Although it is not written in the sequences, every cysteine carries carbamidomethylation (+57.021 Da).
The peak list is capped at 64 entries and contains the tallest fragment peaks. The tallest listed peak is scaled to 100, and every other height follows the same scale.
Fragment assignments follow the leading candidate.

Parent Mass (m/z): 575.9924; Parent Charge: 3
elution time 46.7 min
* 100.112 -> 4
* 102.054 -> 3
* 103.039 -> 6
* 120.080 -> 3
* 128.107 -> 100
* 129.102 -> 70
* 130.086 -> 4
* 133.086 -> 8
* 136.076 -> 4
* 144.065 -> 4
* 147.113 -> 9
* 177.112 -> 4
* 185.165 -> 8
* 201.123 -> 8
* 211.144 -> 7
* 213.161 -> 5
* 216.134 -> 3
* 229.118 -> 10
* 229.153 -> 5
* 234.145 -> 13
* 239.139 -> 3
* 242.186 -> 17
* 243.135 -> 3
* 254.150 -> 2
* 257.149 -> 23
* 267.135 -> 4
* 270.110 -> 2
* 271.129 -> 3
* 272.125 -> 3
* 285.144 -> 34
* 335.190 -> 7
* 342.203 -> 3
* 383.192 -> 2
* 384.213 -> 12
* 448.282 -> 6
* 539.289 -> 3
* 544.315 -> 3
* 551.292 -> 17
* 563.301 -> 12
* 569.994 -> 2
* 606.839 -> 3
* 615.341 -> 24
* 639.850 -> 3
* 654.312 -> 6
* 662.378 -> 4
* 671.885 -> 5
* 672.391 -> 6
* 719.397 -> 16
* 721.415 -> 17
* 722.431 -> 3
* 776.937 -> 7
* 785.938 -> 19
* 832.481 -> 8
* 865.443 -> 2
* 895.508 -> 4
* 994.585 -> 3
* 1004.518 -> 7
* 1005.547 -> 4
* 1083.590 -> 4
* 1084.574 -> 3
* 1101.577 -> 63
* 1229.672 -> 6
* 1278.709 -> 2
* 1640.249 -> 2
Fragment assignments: 147.11 is y1 +K | 234.15 is y2 +S | 335.19 is y3 +T | 448.28 is y4 +L | 563.30 is y5 +D | 662.38 is y6 +V | 719.40 is y7 +G | 832.48 is y8 +L | 1004.52 is y10 +GD | 1101.58 is y11 +P | 551.29 is y11^2 | 1229.67 is y12 +K | 615.34 is y12^2 | 671.89 is y13^2 +I | 721.42 is y14^2 +V | 785.94 is y15^2 +E | 285.14 is b2 +[Acetyl]-IE | 384.21 is b3 +V | 1278.71 is b12 | 639.85 is b12^2 | 129.10 is y1-H2O | 130.09 is y1-NH3 | 216.13 is y2-H2O | 776.94 is y15-H2O^2 | 267.14 is b2-H2O | 128.11 is a1 | 257.15 is a2 | 569.99 is p-H2O^3 | 185.17 is int VI-CO | 201.12 is int EV-CO | 213.16 is int VI | 229.12 is int EV | 242.19 is int IK | 270.11 is int PGD | 272.13 is int GVD | 342.20 is int EVI | 383.19 is int PGDL | 102.05 is imm. E | 672.39 is y13^2 iso1
Best hit: [Acetyl]-IEVIKPGDLGVDLTSK, probability 99%
Modified residues: acetylation on the N-terminus
Chemical formula: C77H132N18O26
Calculated monoisotopic mass: 1724.9560 Da
Mass error: -0.4 ppm
Matched intensity: 85%
Bonds covered: 14 of 15
Organism: Homo sapiens
Order not fixed by the main ion series: G7-D8

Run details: The sample analysed here came from Homo sapiens. The protease used was trypsin. Fragmentation technique: HCD.